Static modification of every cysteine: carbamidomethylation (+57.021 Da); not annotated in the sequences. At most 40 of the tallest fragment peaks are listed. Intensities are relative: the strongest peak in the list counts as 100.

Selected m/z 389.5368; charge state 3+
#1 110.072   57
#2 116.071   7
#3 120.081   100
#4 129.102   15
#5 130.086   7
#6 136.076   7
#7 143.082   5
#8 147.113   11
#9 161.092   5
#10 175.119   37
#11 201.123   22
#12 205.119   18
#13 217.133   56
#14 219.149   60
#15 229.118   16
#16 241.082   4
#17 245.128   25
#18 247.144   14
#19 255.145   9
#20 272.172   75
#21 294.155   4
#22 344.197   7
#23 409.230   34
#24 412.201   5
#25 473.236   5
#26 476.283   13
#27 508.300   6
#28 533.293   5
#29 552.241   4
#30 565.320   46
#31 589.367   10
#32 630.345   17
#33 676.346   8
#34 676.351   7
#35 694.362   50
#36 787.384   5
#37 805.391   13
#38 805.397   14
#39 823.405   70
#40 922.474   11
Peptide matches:
1) PFVEEGVHPR: 90%
Modifications: none | Calculated monoisotopic mass: 1165.5880 Da | Explained intensity: 84% | Observed mass: 1165.589 Da
Identified fragments: 175.12 -> y1, 272.17 -> y2, 409.23 -> y3, 205.12 -> y3++, 508.30 -> y4, 565.32 -> y5, 694.36 -> y6, 823.41 -> y7, 922.47 -> y8, 245.13 -> b2, 344.20 -> b3, 473.24 -> b4, 255.15 -> y2-NH3, 676.35 -> y6-H2O, 805.40 -> y7-H2O, 217.13 -> a2, 201.12 -> VE-CO internal, 219.15 -> FV-CO internal, 229.12 -> VE internal, 247.14 -> FV internal, 294.16 -> GVH internal, 110.07 -> immonium H, 120.08 -> immonium F

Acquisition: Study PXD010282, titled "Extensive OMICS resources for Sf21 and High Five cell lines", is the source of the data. Species listed for the study: Spodoptera frugiperda and Trichoplusia ni. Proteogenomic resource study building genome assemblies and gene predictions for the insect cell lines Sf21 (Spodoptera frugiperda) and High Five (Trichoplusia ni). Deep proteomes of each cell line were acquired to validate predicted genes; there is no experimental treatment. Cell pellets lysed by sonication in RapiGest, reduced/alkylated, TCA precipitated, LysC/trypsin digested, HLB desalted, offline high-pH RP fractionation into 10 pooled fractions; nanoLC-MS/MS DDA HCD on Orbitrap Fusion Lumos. The sample: strain: Sf21; material: cells; extract: tryptic peptides, high pH reversed-phase prefractionated; method: MaxQuant Andromeda peak list, HCD FTMS. The proteins underwent trypsin digestion. These are deconvoluted peaks, so an ion of higher charge, the precursor included, can appear at its 1+ m/z.